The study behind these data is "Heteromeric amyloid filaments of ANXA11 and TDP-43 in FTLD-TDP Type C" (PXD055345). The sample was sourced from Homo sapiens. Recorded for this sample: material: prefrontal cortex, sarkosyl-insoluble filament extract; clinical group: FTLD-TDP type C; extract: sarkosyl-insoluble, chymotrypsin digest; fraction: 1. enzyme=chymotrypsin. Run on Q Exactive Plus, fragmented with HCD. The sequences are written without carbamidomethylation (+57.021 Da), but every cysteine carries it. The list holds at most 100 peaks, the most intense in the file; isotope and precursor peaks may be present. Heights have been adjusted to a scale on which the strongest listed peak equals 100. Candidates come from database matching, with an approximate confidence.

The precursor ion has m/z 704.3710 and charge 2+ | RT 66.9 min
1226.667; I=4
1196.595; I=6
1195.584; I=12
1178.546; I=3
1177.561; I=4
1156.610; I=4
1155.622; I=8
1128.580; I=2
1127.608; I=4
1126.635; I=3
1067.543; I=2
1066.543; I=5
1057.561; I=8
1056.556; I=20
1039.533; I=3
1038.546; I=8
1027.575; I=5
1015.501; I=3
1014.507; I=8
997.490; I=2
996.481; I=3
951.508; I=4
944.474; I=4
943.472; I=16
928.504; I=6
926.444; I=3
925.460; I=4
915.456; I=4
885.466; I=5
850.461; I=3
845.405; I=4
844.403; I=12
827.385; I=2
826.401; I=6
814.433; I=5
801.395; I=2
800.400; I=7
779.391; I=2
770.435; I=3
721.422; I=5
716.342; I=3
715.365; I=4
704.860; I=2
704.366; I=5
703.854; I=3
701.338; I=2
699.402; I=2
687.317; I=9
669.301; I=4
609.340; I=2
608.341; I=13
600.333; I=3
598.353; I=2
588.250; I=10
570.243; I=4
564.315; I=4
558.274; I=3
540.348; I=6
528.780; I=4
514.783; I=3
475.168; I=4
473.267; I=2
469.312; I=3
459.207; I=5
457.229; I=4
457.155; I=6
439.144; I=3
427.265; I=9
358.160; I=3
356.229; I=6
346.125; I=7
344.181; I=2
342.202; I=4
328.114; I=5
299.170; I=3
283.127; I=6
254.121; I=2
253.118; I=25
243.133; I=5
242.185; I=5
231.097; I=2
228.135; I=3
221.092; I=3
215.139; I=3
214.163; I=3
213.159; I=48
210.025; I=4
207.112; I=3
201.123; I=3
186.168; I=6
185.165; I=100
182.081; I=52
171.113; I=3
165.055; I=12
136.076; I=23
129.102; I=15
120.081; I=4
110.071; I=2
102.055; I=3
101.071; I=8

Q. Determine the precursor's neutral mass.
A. 1406.727 Da [(m/z − 1.00728) × 2].

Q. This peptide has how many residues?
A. Number of residues: 12.

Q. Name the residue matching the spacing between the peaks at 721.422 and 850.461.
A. With a residue mass of 129.043, glutamate (E) matches the gap of 129.039.

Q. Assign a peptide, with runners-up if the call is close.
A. VIEDTELKQVAY - confident

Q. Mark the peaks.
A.
182.081,y1+ +Y
253.118,y2+ +A
608.341,y5+ +KQV
721.422,y6+ +L
850.461,y7+ +E
951.508,y8+ +T
1066.543,y9+ +D
1195.584,y10+ +E
213.159,b2+ +VI
342.202,b3+ +E
457.229,b4+ +D
558.274,b5+ +T
687.317,b6+ +E
800.400,b7+ +L
928.504,b8+ +K
1056.556,b9+ +Q
528.780,b9++
1155.622,b10+ +V
1226.667,b11+ +A
1177.561,y10-H2O+
1178.546,y10-NH3+
669.301,b6-H2O+
1038.546,b9-H2O+
1039.533,b9-NH3+
185.165,a2+
704.366,prec++
171.113,int. VA
215.139,int. IE-CO
228.135,int. QV
231.097,int. TE
242.185,int. LK
243.133,int. IE
299.170,int. QVA
328.114,int. EDT-H2O
344.181,int. TEL
346.125,int. EDT
356.229,int. KQV
358.160,int. IED
427.265,int. KQVA
459.207,int. IEDT
469.312,int. LKQV
475.168,int. EDTE
101.071,imm Q
102.055,imm E
136.076,imm Y
186.168,a2+ isotope
214.163,b2+ isotope
254.121,y2+ isotope
609.340,y5+ isotope
1057.561,b9+ isotope
1067.543,y9+ isotope
1196.595,y10+ isotope

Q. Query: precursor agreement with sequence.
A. Compared with the calculated m/z (704.3719), the error amounts to -1.3 ppm.

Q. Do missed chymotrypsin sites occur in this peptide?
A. 1; cleavage was missed after L7.

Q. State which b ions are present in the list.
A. b2, b3, b4, b5, b6, b7, b8, b9, b10 and b11.